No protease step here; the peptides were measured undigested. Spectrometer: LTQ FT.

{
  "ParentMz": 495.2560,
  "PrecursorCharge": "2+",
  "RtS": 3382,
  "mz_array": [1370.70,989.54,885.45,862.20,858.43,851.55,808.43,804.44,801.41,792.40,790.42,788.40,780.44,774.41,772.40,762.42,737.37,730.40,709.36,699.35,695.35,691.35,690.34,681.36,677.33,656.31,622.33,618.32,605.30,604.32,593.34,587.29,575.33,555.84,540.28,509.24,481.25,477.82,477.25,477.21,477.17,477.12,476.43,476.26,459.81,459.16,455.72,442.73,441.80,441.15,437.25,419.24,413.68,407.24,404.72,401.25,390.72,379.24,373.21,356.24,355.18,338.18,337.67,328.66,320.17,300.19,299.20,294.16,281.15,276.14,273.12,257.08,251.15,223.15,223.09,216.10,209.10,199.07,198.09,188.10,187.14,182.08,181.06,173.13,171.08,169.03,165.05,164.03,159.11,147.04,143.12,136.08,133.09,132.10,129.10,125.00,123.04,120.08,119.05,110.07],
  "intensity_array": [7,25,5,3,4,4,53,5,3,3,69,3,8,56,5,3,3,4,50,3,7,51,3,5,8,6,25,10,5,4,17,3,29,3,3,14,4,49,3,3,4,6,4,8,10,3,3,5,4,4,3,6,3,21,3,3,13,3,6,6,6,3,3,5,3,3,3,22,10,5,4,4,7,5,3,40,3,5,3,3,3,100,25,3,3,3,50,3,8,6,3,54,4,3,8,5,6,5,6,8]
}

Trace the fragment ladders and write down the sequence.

The uncharged mass of the precursor at m/z 495.2560 (2+) is 988.497 Da.

The y series goes from the C-terminus, and its starting value is water plus a proton (19.018):
y1 182.08: +163.06 = Y
y2 281.15: +99.07 = V
y? 618.32: +337.17 = a gap of unknown composition
y? 774.41: +156.09 = possibly R, or G + V (order not shown)
Difference between MH+ and the last y ion: 215.09 = possibly N + T, or Q + S (order not shown)

Take a proton (1.007) as the start and read the b series from the N-terminus:
b2 216.10: +215.09 = possibly N + T, or Q + S (order not shown)
b3 273.12: +57.02 = G
b5 509.24: +236.12 = possibly H + V (order not shown)
b6 622.33: +113.09 = L/I
b7 709.36: +87.03 = S
b8 808.43: +99.07 = V
MH+ minus water minus the last b ion: 163.06 = Y

b 273.12 plus y 618.32 differs from the neutral mass plus two protons by 99.07 = V
b 509.24 plus y 618.32 differs from the neutral mass plus two protons by 137.05 = H

Putting the steps together: [gap 215.09]GVHLSVY. This is not a full sequence. L stands for leucine or isoleucine, which have the same mass.

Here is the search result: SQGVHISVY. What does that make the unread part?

- SQ: calculated 215.091, observed 215.09
Its calculated mass is 988.498 Da, and the precursor gives 988.497.

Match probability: 0.99
Labelled peaks:
- immonium H, 110.07
- immonium Y, 136.08
- y1, 182.08
- a2, 188.10
- b2-H2O, 198.09
- b2-NH3, 199.07
- b2, 216.10
- int(HI-CO), 223.15
- int(HI), 251.15
- b3, 273.12
- y2, 281.15
- int(GVH), 294.16
- int(ISV), 300.19
- int(HIS-H2O), 320.17
- int(HIS), 338.18
- b7 2+, 355.18
- b8 2+, 404.72
- int(GVHI), 407.24
- int(VHIS), 437.25
- y8-H2O 2+, 442.73
- a5, 481.25
- b5, 509.24
- b6-H2O, 604.32
- b6-NH3, 605.30
- y5, 618.32
- b6, 622.33
- a7, 681.36
- b7-H2O, 691.35
- b7, 709.36
- y7, 774.41
- a8, 780.44
- b8-H2O, 790.42
- b8, 808.43
- y8-NH3, 885.45